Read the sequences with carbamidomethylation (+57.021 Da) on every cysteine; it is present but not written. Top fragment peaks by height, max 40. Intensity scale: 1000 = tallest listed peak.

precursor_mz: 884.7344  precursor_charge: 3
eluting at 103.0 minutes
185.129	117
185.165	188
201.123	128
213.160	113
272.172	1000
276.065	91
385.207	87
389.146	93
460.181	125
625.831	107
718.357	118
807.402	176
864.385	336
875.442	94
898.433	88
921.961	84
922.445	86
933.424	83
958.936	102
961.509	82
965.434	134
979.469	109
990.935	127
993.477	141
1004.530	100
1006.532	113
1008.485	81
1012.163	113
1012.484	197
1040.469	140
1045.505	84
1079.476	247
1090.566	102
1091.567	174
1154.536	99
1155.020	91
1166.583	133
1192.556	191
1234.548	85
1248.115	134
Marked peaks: 272.172 y2, 718.357 y6, 933.424 y16^2+, 990.935 y17^2+, 1040.469 y18^2+, 1154.536 y20^2+, 1234.548 y21^2+, 185.129 b2, 460.181 b4, 958.936 y17-64^2+
Top hit: IACDLVDEGM[Oxidation]RTEEEAVAM[Oxidation]IDPR 90%
PTMs: oxidation on M10 and oxidation on M19
Precursor mass error: -2.4 ppm
Share of listed intensity explained: 34%
Backbone bonds with an ion: 8 of 22
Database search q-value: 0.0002
Precursor neutral mass: 2651.181 Da
Order not fixed by the main ion series: I1-A2, E8-V17, A18-D21, P22-R23

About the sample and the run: For digestion, trypsin was used.